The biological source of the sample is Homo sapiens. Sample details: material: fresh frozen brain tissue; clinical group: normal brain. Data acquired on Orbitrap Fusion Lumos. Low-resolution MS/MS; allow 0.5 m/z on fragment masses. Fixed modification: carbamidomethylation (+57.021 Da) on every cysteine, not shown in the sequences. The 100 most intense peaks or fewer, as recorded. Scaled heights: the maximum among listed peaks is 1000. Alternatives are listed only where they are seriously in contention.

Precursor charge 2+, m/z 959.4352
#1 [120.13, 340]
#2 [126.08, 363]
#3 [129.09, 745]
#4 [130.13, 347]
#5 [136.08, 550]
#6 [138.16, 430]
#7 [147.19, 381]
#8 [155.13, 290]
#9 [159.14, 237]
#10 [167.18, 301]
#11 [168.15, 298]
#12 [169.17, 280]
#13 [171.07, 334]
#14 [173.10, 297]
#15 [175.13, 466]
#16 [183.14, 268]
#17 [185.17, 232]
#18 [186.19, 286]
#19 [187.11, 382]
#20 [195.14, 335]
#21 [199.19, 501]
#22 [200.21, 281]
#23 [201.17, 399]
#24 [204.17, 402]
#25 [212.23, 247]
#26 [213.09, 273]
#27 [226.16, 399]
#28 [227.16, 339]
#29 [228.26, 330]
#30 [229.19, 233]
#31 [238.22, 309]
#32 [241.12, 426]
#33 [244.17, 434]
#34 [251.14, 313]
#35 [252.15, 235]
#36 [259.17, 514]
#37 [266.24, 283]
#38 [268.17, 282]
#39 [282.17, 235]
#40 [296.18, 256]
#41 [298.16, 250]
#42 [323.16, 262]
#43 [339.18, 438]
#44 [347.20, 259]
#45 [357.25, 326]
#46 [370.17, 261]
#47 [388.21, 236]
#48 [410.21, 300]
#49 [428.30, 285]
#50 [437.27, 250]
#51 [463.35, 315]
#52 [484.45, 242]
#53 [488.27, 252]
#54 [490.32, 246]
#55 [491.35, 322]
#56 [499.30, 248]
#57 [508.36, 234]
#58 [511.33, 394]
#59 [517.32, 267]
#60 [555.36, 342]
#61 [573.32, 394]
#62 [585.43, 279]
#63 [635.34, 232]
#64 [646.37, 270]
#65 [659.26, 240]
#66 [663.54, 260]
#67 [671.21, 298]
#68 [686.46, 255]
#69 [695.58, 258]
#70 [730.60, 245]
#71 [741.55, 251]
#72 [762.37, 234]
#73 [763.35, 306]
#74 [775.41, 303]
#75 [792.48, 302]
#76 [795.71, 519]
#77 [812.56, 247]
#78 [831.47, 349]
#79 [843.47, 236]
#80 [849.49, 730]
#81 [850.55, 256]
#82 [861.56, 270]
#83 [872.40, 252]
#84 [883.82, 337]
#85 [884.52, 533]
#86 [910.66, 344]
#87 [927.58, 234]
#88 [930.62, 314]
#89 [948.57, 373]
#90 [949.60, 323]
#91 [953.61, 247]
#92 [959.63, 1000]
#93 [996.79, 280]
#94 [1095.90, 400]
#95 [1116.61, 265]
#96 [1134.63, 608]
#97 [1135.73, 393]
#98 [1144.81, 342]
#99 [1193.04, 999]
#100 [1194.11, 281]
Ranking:
  TPS[+79.9663]AAYLWVGTGASEAEK [75%]
  T[+79.9663]PSAAYLWVGTGASEAEK [25%]
The peaks do not settle the modification site.
Protein: Gelsolin (GSN, P06396); Species: Homo sapiens; Precursor neutral mass: 1916.856 Da
Fragment ions under the best match: imm. Y 136.08, y1 147.19, imm. W 159.14, b2 199.19, b3-H3PO4 268.17, b4-H3PO4 339.18, y3 347.20, b5-H3PO4 410.21, b4 437.27, b5-H2O 490.32, b5 508.36, b6-H3PO4 573.32, b6 671.21, b7-H3PO4 686.46, y14²⁺ 741.55, y8 792.48, y9 849.49, y9 13C 850.55, precursor-H3PO4²⁺ 910.66, y10 948.57, y11-H2O 1116.61, y11 1134.63, y11 13C 1135.73